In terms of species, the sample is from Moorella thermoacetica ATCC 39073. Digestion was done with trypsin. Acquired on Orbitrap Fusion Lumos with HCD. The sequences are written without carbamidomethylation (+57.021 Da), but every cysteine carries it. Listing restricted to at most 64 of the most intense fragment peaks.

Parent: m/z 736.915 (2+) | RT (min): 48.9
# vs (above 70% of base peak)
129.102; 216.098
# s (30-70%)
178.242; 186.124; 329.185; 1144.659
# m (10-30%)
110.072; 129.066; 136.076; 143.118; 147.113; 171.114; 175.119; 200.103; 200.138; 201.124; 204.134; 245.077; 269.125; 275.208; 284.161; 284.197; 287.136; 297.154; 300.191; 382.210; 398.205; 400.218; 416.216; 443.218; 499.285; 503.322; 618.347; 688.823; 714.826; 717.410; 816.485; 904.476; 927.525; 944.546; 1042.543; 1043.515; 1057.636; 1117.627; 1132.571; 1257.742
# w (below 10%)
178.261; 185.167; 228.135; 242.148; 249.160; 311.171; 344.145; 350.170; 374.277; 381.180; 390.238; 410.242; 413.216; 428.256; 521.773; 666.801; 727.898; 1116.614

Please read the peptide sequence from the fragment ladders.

With m/z 736.915 and charge 2+, the precursor has a neutral mass of 1471.815 Da.

Beginning at water plus a proton (19.018), read the y ions from the C-terminus:
y1 147.113: +128.095 = K
y2 275.208: +128.095 = K
y3 374.277: +99.069 = V
y4 503.322: +129.045 = E
y5 618.347: +115.025 = D
y6 717.410: +99.063 = V
y7 816.485: +99.075 = V
y8 944.546: +128.061 = Q
y9 1057.636: +113.090 = L/I
y10 1144.659: +87.023 = S
y11 1257.742: +113.083 = L/I
Intact peptide (MH+) less the final y ion: 215.08 = a gap that may be N + T, or Q + S (this step gives no order)

b fragments, read from the N-terminus, starting with one proton (1.007):
b2 216.098: +215.091 = a gap that may be N + T, or Q + S (this step gives no order)
b3 329.185: +113.087 = L/I
b4 416.216: +87.031 = S

Combined: [215.091 Da]LSLQVVDEVKK. These steps give only the mass of each gap. Each L may be isoleucine.

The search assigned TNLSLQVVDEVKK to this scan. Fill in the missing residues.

- TN: calculated 215.091, observed 215.091
Peptide mass: 1471.825 Da (calculated).

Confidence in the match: 0.90
Identified fragments: 216.098 (b2+); 129.102 (y1-H2O+); 1144.659 (y10+); 329.185 (b3+); 944.546 (y8+); 1057.636 (y9+); 816.485 (y7+); 717.410 (y6+); 147.113 (y1+); 927.525 (y8-NH3+); 398.205 (b4-H2O+); 618.347 (y5+); 275.208 (y2+); 1257.742 (y11+); 443.218 (internal VVDE); 503.322 (y4+); 416.216 (b4+); 344.145 (internal VDE); 311.171 (b3-H2O+); 374.277 (y3+)